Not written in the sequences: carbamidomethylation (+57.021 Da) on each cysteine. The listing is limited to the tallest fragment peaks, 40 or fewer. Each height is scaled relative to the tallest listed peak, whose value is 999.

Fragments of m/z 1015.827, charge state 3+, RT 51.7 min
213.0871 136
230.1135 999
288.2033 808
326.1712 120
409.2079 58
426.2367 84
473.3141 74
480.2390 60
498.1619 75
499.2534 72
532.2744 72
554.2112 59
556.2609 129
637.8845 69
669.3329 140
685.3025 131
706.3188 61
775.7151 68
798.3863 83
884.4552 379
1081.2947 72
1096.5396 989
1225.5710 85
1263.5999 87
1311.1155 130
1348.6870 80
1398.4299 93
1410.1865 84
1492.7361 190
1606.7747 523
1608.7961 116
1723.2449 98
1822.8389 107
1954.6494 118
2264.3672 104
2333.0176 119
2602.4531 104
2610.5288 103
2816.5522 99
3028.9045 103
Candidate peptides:
1. TQPVPDLTEEITDNGPIEPDSKHEDIR | high, 90%
Elemental formula: C129H205N35O50; Intensity explained: 70%; Residues the ladder does not order: T1-Q2, P3-V4, P5-I11, T12-D13, G15-I17, P19-D20, S21-K22, E24-D25, I26-R27
Annotation: b2 = 230.11 | y9 = 1096.54 | y2 = 288.20 | y14 = 1606.77 | y7 = 884.46 | y13 = 1492.74 | y5 = 669.33 | b2-NH3 = 213.09 | internal PDLTEE = 685.30 | internal PDLTE = 556.26 | internal PDL = 326.17 | y16 = 1822.84 | y10 = 1225.57 | b4 = 426.24 | y4 = 532.27 | b4-NH3 = 409.21

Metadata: Sample from Schistosoma mansoni. Sample details: material: esophageal fragment; time: adult, 45 days after mouse infection. The digestion used trypsin.